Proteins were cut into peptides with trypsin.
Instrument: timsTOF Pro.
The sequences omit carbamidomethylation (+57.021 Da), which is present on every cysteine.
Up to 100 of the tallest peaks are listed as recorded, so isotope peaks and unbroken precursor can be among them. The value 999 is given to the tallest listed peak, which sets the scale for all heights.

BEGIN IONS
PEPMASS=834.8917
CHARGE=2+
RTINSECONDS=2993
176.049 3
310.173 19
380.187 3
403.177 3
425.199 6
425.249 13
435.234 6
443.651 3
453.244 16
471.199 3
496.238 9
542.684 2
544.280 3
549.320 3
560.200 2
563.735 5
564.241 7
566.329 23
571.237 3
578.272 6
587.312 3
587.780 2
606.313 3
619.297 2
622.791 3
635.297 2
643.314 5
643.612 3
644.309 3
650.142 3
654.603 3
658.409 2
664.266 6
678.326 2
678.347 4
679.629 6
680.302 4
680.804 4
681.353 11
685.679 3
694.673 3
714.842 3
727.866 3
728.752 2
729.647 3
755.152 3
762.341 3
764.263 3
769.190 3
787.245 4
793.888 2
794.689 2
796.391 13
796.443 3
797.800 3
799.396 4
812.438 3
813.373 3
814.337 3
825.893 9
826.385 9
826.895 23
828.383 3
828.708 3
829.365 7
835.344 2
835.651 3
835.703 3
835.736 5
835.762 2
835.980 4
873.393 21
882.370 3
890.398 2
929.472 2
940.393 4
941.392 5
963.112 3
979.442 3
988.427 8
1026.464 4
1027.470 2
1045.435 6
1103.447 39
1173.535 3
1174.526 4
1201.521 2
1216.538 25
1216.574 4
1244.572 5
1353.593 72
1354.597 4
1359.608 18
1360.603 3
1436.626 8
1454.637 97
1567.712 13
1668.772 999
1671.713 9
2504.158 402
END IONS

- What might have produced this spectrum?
  * TLTHLDDTEFADYK (99%)

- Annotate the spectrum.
  parent	1668.772
y12	1454.637
y11	1353.593
y9	1103.447
y10	1216.538
b5	566.329
y7	873.393
y2	310.173
b12	1359.608
b4	453.244
b7	796.391
a4	425.249
y13	1567.712
b6	681.353
y4	496.238
parent-H2O++	825.893
y12-H2O	1436.626
y8	988.427
y3	425.199
b10-H2O++	578.272
b4-H2O	435.234
b11	1244.572
y5	643.314
b12++	680.302
y11 13C	1354.597
b12++ 13C	680.804
b9	1026.464
a11	1216.574
b10	1173.535
b12 13C	1360.603
b11++	622.791
b9 13C	1027.470

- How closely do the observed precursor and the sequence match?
  The mass error is +0.6 ppm, as the calculated m/z is 834.8912.

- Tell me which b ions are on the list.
  b4, b5, b6, b7, b9, b10, b11 and b12.

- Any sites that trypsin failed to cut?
  Missed cleavages: none.